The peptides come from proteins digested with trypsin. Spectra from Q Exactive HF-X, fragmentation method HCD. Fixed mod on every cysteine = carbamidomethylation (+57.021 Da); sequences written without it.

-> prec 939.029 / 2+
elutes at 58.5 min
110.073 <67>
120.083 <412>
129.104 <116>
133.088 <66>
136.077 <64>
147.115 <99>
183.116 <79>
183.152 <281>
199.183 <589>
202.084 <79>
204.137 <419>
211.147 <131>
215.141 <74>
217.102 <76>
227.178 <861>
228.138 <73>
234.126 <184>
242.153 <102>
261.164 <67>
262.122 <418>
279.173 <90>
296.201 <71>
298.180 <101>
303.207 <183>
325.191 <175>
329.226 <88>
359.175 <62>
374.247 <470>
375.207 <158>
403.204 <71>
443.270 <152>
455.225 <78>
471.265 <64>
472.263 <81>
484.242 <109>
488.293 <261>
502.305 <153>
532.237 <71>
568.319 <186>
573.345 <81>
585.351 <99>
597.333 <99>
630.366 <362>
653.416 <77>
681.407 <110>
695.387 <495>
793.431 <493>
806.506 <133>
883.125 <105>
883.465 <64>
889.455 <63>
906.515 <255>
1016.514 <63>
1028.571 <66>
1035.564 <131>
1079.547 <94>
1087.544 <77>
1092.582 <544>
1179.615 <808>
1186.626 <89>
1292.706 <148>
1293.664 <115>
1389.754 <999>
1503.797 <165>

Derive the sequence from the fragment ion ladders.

The neutral mass is 1876.043 Da for the 2+ precursor at m/z 939.029.

From a start of water plus a proton (19.018), the y ions read from the C-terminal end:
y1 147.115: +128.097 = K
y2 204.137: +57.022 = G
y3 303.207: +99.070 = V
y5 502.305: +199.098 = possibly A + Q
y6 573.345: +71.040 = A
y7 630.366: +57.021 = G
y8 793.431: +163.065 = Y
y9 906.515: +113.084 = L/I
y10 1035.564: +129.049 = E
y11 1092.582: +57.018 = G
y12 1179.615: +87.033 = S
y13 1292.706: +113.091 = L/I
y14 1389.754: +97.048 = P
Spacing between the final y ion and MH+: 487.30 = an unresolved gap

The b ions, taken from the N-terminus, build up from a proton (1.007):
b2 227.178: +226.171 = tentatively L/I + L/I
b3 374.247: +147.069 = F
b4 488.293: +114.046 = N
b5 585.351: +97.058 = P
b 1503.797: +918.446 = an unresolved gap

Given the precursor mass, the b ion at 1503.797 and the y ion at 502.305 break bonds that are 128.04 apart: Q
Given the precursor mass, the b ion at 1503.797 and the y ion at 303.207 break bonds that are 71.05 apart: A

These singly charged ions give only part of the sequence: (226.171 Da)FNPLSGELYGAQAVGK. I and L are not distinguished.

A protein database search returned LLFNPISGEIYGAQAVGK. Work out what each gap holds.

226.171 = LL (calculated 226.168)
Total: 1876.009 Da calculated, 1876.043 Da from the precursor.

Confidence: 99%
Matched peaks:
120.083,Imm-F
129.104,y1-H2O
136.077,Imm-Y
147.115,y1
183.152,internal PI-CO
199.183,a2
204.137,y2
211.147,internal PI
227.178,b2
228.138,internal AVG
234.126,internal FN-CO
261.164,internal LF
262.122,internal FN
298.180,internal PIS
303.207,y3
325.191,internal NPI
359.175,internal FNP
374.247,b3
375.207,internal LFN
471.265,b4-NH3
472.263,internal LFNP
488.293,b4
502.305,y5
568.319,b5-NH3
573.345,y6
585.351,b5
597.333,internal PISGEI
630.366,y7
681.407,b6-NH3
695.387,y14 2+
793.431,y8
906.515,y9
1035.564,y10
1092.582,y11
1179.615,y12
1292.706,y13
1389.754,y14
1503.797,b14